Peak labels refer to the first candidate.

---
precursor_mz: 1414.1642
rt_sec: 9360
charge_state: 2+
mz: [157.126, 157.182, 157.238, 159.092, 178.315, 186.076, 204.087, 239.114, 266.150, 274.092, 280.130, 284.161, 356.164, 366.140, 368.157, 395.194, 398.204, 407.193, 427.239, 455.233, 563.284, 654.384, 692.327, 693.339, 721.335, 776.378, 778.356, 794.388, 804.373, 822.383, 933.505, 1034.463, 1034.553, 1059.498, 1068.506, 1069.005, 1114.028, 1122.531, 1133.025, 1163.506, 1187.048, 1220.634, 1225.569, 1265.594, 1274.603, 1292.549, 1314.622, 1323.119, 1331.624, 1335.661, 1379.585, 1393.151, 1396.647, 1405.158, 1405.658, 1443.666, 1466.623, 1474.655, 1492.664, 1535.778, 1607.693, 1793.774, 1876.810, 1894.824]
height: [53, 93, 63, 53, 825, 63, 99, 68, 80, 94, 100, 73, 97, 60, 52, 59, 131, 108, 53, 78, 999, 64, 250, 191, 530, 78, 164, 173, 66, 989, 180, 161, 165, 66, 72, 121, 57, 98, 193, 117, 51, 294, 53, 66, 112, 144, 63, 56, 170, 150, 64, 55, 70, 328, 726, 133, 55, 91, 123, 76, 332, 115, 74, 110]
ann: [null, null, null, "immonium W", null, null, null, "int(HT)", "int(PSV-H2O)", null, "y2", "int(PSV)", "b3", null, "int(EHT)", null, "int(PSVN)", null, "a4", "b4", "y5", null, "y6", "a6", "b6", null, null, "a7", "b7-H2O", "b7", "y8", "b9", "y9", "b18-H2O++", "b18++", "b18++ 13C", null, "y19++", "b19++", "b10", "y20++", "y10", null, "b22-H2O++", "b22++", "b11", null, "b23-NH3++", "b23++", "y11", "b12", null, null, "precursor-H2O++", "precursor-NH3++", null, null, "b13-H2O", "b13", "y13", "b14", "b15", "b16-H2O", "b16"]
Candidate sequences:
- (pyro)-QLMVEHTPDEESIDWTKIEPSVNF (0.99)
Explained intensity: 78%
Cleavages seen: 17 of 23
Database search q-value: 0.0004
From protein: Vesicular integral-membrane protein VIP36 (LMAN2, Q12907)
Taxon: Homo sapiens
Measured neutral mass: 2826.314 Da

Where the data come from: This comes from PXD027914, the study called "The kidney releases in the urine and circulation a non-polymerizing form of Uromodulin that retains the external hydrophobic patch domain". The sample was prepared from Homo sapiens. Sample conditions: method: Orbitrap Fusion Lumos, chymotrypsin digest, EThcD. enzyme=chymotrypsin. The spectra were recorded with HCD fragmentation.